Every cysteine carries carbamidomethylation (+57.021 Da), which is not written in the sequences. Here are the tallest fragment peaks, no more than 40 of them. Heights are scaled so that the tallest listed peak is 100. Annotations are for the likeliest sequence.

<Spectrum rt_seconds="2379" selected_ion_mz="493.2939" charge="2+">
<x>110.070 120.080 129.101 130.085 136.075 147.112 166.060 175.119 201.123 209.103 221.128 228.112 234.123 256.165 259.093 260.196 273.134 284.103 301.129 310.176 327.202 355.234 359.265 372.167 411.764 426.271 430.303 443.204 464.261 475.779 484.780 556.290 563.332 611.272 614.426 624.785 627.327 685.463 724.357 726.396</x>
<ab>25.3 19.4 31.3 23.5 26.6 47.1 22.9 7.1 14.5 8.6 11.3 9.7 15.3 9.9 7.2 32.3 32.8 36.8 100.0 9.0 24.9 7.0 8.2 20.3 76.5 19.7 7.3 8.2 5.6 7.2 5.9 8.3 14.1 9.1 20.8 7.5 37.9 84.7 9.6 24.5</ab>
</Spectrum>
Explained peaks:
147.112	y1 +K
260.196	y2 +L
359.265	y3 +V
430.303	y4 +A
614.426	y6 +AL
685.463	y7 +A
411.764	y8 2+ +H
301.129	b2 +YH
372.167	b3 +A
443.204	b4 +A
556.290	b5 +L
627.327	b6 +A
726.396	b7 +V
129.101	y1-H2O
130.085	y1-NH3
273.134	a2
484.780	precursor-NH3 2+
209.103	internal HA
256.165	internal AAL
327.202	internal AALA
355.234	internal ALAV
110.070	H immonium
136.075	Y immonium
Sequence: YHAALAVLK
Estimated probability: 0.99
PTMs: none; Formula: C47H76N12O11; Theoretical neutral mass: 984.5757 Da; Backbone bonds with an ion: 8 of 8; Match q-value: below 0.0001; From protein: Peroxisomal membrane protein 4 (PXMP4, Q9Y6I8); Residues: 23-31; Species: Homo sapiens; Order not shown by the fragments: none

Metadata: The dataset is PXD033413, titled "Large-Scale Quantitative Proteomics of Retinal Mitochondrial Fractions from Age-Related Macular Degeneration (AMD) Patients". In terms of species, the sample is from Homo sapiens. Label-free quantitative proteomics of organelle (mitochondria)-enriched fractions of retinal pigment epithelium from human donor eyes, comparing donors without AMD (Minnesota Grading System stage 1) with donors with early AMD (stage 2). The aim is to find dysregulation of the RPE mitochondrial proteome during the transition from healthy aging to early AMD. Conditions of this sample: material: retinal pigment epithelium, organelle-enriched fraction; clinical group: early AMD (Minnesota Grading System stage 2). Proteolysis: trypsin. Note that the instrument was Orbitrap Fusion Lumos.